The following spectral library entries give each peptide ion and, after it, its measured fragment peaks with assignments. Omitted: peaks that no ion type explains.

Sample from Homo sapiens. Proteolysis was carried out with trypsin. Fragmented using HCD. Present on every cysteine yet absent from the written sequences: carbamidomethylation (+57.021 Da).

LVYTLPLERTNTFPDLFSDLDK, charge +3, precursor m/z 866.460
ion 120.081: 32 <Imm-F>;
ion 129.103: 20 <y1-18>;
ion 130.087: 13 <y1-17>;
ion 136.076: 47 <Imm-Y>;
ion 147.113: 22 <y1>;
ion 185.166: 100 <a2>;
ion 187.145: 5 <internal TL-28>;
ion 197.129: 4 <internal TL-18>;
ion 213.088: 9 <internal PD>;
ion 213.161: 61 <b2>;
ion 215.140: 5 <internal TL>;
ion 237.124: 9 <internal YT-28>;
ion 247.109: 23 <internal YT-18>;
ion 262.141: 17 <y2>;
ion 265.119: 17 <internal YT>;
ion 326.172: 5 <internal PDL>;
ion 346.177: 11 <internal TFP>;
ion 364.190: 4 <internal VYT>;
ion 375.225: 15 <y3>;
ion 459.262: 19 <b4-18>;
ion 477.273: 12 <b4>;
ion 490.253: 6 <y4>;
ion 525.264: 6 <y9^2+>;
ion 572.347: 7 <b5-18>;
ion 577.285: 13 <y5>;
ion 724.355: 8 <y6>;
ion 837.439: 10 <y7>;
ion 996.002: 6 <y17-17^2+>;
ion 1004.509: 42 <y17^2+>;
ion 1049.518: 18 <y9>;
ion 1061.051: 5 <y18^2+>;
ion 1061.551: 8 <y18^2+ iso1>;
ion 1111.574: 7 <y19^2+>;
ion 1193.110: 9 <y20^2+>;
ion 1193.607: 17 <y20^2+ iso1>
Confidence in the match: high, 99%

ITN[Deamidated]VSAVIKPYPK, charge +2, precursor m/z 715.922
ion 129.103: 10 <y1-18>;
ion 147.114: 5 <y1>;
ion 187.109: 15 <internal VS>;
ion 187.146: 19 <a2>;
ion 197.130: 5 <b2-18>;
ion 215.105: 3 <internal N[Deamidated]V>;
ion 215.141: 22 <b2>;
ion 217.084: 4 <internal TN[Deamidated]>;
ion 226.157: 12 <y2-18>;
ion 240.136: 4 <internal VSA-18>;
ion 244.167: 54 <y2>;
ion 258.147: 6 <internal VSA>;
ion 302.138: 5 <internal N[Deamidated]VS>;
ion 312.158: 28 <b3-18>;
ion 316.153: 10 <internal TN[Deamidated]V>;
ion 330.169: 60 <b3>;
ion 373.176: 3 <internal N[Deamidated]VSA>;
ion 389.221: 5 <y3-18>;
ion 401.243: 35 <a4>;
ion 403.185: 4 <internal TN[Deamidated]VS>;
ion 407.233: 6 <y3>;
ion 429.238: 17 <b4>;
ion 498.259: 7 <b5-18>;
ion 504.286: 63 <y4>;
ion 516.271: 7 <b5>;
ion 569.298: 14 <b6-18>;
ion 587.308: 19 <b6>;
ion 608.855: 6 <y11^2+>;
ion 632.384: 44 <y5>;
ion 659.384: 7 <y12^2+>;
ion 668.367: 8 <b7-18>;
ion 686.377: 21 <b7>;
ion 745.467: 58 <y6>;
ion 781.455: 4 <b8-18>;
ion 799.465: 12 <b8>;
ion 844.536: 49 <y7>;
ion 1002.606: 100 <y9>;
ion 1101.680: 11 <y10>;
ion 1187.679: 12 <b11>;
ion 1216.702: 24 <y11>
Confidence in the match: high, 99%

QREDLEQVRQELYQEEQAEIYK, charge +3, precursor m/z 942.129
ion 101.071: 20 <a1>;
ion 102.055: 11 <Imm-E>;
ion 129.102: 29 <y1-18>;
ion 130.086: 18 <y1-17>;
ion 136.075: 28 <Imm-Y>;
ion 147.112: 37 <y1>;
ion 229.117: 9 <internal DL>;
ion 292.165: 9 <y2-18>;
ion 310.176: 59 <y2>;
ion 339.165: 32 <internal EQV-18>;
ion 357.175: 40 <internal EQV>;
ion 423.259: 20 <y3>;
ion 470.260: 34 <internal LEQV>;
ion 529.237: 20 <b4>;
ion 552.303: 11 <y4>;
ion 706.349: 9 <b11^2+>;
ion 762.888: 18 <b12^2+>;
ion 844.422: 21 <b13^2+>;
ion 908.451: 18 <b14^2+>;
ion 936.132: 52 <parent-18^3+>;
ion 936.457: 100 <parent-17^3+>;
ion 972.969: 18 <b15^2+>;
ion 1037.497: 19 <b16^2+>;
ion 1101.519: 13 <b17^2+>;
ion 1128.533: 9 <b18-17^2+>;
ion 1148.569: 9 <y18^2+>;
ion 1192.566: 15 <b19-18^2+>;
ion 1193.056: 34 <b19-17^2+>;
ion 1201.565: 73 <b19^2+>;
ion 1249.601: 13 <b20-17^2+>;
ion 1258.117: 22 <b20^2+>;
ion 1339.648: 11 <b21^2+>
Confidence in the match: high, 99%